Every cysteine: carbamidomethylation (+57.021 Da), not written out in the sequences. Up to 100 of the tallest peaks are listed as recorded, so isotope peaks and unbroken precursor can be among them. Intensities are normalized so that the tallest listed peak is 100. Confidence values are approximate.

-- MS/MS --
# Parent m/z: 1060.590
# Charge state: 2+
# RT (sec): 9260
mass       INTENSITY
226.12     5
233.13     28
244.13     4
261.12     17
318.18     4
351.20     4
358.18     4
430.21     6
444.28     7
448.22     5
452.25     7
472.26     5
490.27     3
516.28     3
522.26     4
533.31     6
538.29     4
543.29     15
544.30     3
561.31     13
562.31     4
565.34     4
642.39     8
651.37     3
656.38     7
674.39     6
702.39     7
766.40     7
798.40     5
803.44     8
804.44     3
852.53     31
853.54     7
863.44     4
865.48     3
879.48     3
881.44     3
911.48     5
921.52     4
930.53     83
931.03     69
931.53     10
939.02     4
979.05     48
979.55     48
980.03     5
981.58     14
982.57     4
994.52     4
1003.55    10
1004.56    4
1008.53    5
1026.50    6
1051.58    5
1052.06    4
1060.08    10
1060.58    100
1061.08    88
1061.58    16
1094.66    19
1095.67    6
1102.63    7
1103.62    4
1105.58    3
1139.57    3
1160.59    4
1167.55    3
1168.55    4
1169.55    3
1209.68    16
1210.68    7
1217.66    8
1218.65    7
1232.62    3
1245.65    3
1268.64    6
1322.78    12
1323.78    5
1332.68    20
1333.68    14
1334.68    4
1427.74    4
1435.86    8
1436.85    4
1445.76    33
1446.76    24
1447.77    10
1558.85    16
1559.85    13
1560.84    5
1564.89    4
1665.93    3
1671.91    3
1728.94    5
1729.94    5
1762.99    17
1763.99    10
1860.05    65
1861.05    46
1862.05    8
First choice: YPPPTELLDLQ(+0.98)PLPVSALR (prob. 99%)
Mods: deamidation on Q11
Intensity explained: 68%
Bonds covered: 12 of 18
Taxon: Homo sapiens
Neutral mass: 2119.165 Da
Peak assignments: 233.13 a(2) | 261.12 b(2) | 358.18 b(3) | 522.26 internal PPPTE | 538.29 internal PPTEL | 565.34 internal PLPVSA | 642.39 y(6) | 651.37 internal PPTELL | 798.40 b(7) | 852.53 y(8) | 853.54 y(8) 13C | 911.48 b(8) | 921.52 y(17)-18^2+ | 930.53 y(17)^2+ | 931.03 y(17)^2+ 13C | 931.53 y(17)^2+ 13C2 | 979.05 y(18)^2+ | 979.55 y(18)^2+ 13C | 981.58 y(9) | 982.57 y(9) 13C | 1051.58 precursor-18^2+ | 1052.06 precursor-17^2+ | 1060.58 precursor^2+ | 1061.08 precursor^2+ 13C | 1061.58 precursor^2+ 13C2 | 1094.66 y(10) | 1095.67 y(10) 13C | 1209.68 y(11) | 1210.68 y(11) 13C | 1268.64 b(11) | 1322.78 y(12) | 1323.78 y(12) 13C | 1435.86 y(13) | 1436.85 y(13) 13C | 1564.89 y(14) | 1665.93 y(15) | 1762.99 y(16) | 1763.99 y(16) 13C | 1860.05 y(17) | 1861.05 y(17) 13C | 1862.05 y(17) 13C2

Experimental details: Sample species: Homo sapiens. The sample was digested using trypsin. Fragmentation | HCD.